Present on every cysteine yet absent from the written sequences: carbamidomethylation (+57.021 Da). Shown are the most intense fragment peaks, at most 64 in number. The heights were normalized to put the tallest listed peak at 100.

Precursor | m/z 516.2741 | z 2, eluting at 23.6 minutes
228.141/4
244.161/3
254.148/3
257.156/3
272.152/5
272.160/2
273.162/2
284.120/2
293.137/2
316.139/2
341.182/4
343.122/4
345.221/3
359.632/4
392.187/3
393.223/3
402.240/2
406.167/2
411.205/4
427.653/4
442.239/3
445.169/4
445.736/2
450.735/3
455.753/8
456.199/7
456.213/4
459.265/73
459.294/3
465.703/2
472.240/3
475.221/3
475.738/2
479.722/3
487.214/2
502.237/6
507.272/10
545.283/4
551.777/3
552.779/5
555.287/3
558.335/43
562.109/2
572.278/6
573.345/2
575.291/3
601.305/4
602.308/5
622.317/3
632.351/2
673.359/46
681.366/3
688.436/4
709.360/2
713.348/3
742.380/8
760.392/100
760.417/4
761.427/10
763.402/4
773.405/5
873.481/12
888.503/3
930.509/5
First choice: TGLSDVGGAVR (very strong, 99%)
Precursor mass error: -6.9 ppm | Share of listed intensity explained: 64% | Bond coverage: 8 of 10 | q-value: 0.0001 | Protein's organism: Caulobacter vibrioides | Order not fixed by the main ion series: A9-R11
Matched peaks:
- b3-H2O, 254.148
- y2-NH3, 257.156
- b3, 272.160
- b4-H2O, 341.182
- y3, 345.221
- y4, 402.240
- y5-NH3, 442.239
- b5-H2O, 456.213
- y5, 459.265
- prec-H2O 2+, 507.272
- y6, 558.335
- y7, 673.359
- y8-H2O, 742.380
- y8, 760.392
- y9, 873.481
- y10, 930.509

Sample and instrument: Material from Caulobacter vibrioides NA1000 was analysed. Experimental condition: strain: NA1000; medium: PYE. The protease used was trypsin. Spectra were acquired on timsTOF Pro.